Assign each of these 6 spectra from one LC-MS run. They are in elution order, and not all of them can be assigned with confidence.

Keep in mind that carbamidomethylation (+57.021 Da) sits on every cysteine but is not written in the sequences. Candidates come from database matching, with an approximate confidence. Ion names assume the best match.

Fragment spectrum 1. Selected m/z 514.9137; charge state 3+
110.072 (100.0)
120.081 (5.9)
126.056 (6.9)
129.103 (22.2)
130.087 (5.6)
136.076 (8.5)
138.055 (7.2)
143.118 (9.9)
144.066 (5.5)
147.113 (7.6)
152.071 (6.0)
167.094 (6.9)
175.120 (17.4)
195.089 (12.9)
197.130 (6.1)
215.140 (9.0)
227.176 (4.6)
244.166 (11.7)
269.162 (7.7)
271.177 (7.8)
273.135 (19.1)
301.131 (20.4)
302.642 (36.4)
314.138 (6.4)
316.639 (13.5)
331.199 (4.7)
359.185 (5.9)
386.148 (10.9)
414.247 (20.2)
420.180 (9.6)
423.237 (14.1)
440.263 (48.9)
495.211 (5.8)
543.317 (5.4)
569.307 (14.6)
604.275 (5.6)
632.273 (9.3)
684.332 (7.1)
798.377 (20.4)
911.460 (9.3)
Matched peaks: 110.07 Imm-H, 136.08 Imm-Y, 167.09 internal HG-CO, 195.09 internal HG, 269.16 y2-NH3, 273.14 a2, 301.13 b2, 316.64 b5 2+, 420.18 b3-H2O, 423.24 y4-NH3, 440.26 y4, 495.21 b4, 569.31 y5, 604.28 a5, 632.27 b5, 684.33 y6, 798.38 y7, 911.46 y8
Potential peptides: {"HYHGHINDEPGPR[Methyl]": "tentative"}

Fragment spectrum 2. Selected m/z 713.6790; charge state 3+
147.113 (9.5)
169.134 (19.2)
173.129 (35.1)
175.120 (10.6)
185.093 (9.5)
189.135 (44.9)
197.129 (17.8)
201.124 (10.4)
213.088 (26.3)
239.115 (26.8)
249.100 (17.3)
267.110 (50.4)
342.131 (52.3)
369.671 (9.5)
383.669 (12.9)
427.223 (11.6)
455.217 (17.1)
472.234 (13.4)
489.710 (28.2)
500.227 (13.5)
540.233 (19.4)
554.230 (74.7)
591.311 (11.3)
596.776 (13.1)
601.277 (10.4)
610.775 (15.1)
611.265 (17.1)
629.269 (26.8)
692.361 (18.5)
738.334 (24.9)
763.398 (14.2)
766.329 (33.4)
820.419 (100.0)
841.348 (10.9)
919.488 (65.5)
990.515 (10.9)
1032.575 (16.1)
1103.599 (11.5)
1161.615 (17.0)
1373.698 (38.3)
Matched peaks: 173.13 internal SL-CO, 185.09 internal PD-CO, 189.14 y1, 201.12 internal SL, 213.09 internal PD, 239.12 a2, 249.10 b2-H2O, 267.11 b2, 342.13 internal PDE, 383.67 b7 2+, 455.22 internal PDEI, 489.71 b9 2+, 554.23 b10 2+, 591.31 y5, 601.28 a6, 610.78 b11 2+, 611.27 b6-H2O, 629.27 b6, 692.36 y6, 738.33 a7, 763.40 y7, 766.33 b7, 820.42 y8, 919.49 y9, 1032.58 y10, 1161.62 y11, 1373.70 y13
Potential peptides: {"HEGFTGHPDEIVGATSSLDR[Methyl]": "leaning", "HEGFTGHPDEIVGATSSLD[Methyl]R": "doubtful"}

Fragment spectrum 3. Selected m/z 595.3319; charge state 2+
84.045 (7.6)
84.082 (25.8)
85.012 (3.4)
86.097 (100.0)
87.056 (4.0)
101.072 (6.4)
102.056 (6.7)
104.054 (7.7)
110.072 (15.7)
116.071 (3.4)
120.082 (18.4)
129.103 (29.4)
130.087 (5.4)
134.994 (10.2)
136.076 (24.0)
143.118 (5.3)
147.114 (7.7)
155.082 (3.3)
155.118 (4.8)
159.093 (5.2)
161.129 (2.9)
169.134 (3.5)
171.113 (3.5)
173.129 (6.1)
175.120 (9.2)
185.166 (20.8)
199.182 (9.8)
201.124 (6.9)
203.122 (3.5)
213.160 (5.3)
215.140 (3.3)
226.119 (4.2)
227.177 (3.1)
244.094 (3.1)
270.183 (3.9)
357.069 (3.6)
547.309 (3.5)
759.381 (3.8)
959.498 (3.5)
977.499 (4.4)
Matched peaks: no assignments
Potential peptides: none found

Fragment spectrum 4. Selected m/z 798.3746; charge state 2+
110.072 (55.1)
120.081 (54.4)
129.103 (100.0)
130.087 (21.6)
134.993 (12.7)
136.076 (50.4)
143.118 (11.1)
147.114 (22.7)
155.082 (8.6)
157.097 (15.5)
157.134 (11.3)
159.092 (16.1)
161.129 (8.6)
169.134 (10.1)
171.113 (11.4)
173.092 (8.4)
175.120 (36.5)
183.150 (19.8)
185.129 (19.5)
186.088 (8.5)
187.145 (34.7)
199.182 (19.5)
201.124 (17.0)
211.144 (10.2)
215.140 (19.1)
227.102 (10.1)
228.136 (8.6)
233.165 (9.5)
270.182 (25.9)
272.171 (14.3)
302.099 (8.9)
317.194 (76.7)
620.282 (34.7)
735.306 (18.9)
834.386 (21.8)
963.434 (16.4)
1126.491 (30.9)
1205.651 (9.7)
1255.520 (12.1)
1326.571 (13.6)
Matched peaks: 129.10 a2, 136.08 Imm-Y, 157.10 b2, 157.13 internal LA-CO, 185.13 internal LA, 270.18 b3, 317.19 y2, 620.28 y5, 735.31 y6, 834.39 y7, 963.43 y8, 1126.49 y9, 1255.52 y10, 1326.57 y11
Potential peptides: {"GVLAEYEVDMGDQR[Methyl]": "tentative", "GVLAEYEVDMGD[Methyl]QR": "doubtful"}

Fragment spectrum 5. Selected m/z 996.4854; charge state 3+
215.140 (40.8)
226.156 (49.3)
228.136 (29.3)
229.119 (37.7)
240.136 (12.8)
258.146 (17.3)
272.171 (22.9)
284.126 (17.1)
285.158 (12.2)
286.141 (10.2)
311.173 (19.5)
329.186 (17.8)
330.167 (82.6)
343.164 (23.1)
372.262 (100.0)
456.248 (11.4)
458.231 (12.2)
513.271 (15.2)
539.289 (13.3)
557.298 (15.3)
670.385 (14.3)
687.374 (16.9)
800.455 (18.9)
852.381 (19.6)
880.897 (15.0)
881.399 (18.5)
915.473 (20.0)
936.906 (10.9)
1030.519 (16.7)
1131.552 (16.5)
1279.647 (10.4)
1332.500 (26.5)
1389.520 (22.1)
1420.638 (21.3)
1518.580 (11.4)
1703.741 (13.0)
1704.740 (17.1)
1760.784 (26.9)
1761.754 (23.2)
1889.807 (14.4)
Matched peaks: 215.14 b2, 226.16 internal PK, 228.14 internal LN, 229.12 internal ID, 240.14 internal GVT-H2O, 258.15 internal GVT, 284.13 internal EGP, 285.16 internal NLG, 286.14 internal VEG, 329.19 internal GVTA, 330.17 b3, 343.16 internal DLN, 372.26 y3, 456.25 internal IDLN, 539.29 b5-H2O, 557.30 b5, 670.39 b6, 687.37 y6, 800.46 y7, 852.38 y15 2+, 880.90 y16 2+, 881.40 y16 2+ isotope, 915.47 y8, 936.91 y17-NH3 2+, 1030.52 y9, 1131.55 y10, 1420.64 y12, 1703.74 y15, 1704.74 y15 isotope, 1760.78 y16, 1889.81 y17
Potential peptides: {"TIDLNLGVTAVEGPGECETDDIEADPKK as its M+1 isotope": "confident"}

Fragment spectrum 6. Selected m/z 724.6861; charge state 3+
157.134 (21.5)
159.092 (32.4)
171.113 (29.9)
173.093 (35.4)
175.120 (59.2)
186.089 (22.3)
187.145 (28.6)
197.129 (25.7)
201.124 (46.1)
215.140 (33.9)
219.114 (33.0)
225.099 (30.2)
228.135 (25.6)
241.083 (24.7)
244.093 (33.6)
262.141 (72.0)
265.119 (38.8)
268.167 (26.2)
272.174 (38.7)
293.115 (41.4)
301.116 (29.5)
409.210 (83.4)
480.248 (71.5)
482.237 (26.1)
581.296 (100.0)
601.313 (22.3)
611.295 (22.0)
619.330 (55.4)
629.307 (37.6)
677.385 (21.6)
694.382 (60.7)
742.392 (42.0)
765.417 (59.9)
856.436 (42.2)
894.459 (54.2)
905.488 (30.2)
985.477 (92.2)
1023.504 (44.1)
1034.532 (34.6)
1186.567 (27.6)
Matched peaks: 171.11 b2, 173.09 internal TA, 187.15 internal LT-CO, 197.13 internal LT-H2O, 201.12 internal IS, 215.14 internal LT, 219.11 internal AF, 225.10 internal SH, 228.14 internal LN, 244.09 internal NE, 262.14 y2, 265.12 internal EY-CO, 293.12 internal EY, 409.21 y3, 480.25 y4, 482.24 b5, 581.30 y5, 601.31 a6, 611.30 b6-H2O, 629.31 b6, 694.38 y6, 742.39 b7, 765.42 y7, 856.44 b8, 894.46 y8, 985.48 b9, 1023.50 y9, 1186.57 y10
Potential peptides: {"GISHSFLNEYEEALTAFDK as its M+1 isotope": "confident"}

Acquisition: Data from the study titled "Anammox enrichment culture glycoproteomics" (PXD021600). Species listed for the study: Candidatus Kuenenia stuttgartensis and Candidatus Brocadia sapporoensis. The study characterises the surface-layer protein glycosylation of anammox bacteria, mainly Ca. Kuenenia stuttgartiensis, using a new untargeted glycoproteomics approach that bins glycan masses from high-resolution shotgun proteomics data. Enrichment culture biomass and a gel-isolated putative surface-layer protein of Ca. Brocadia sapporoensis were analysed. Conditions of this sample: material: enrichment culture biomass. Cleaved with trypsin. The peptide ions were fragmented by HCD; the mass spectrometer was Q Exactive.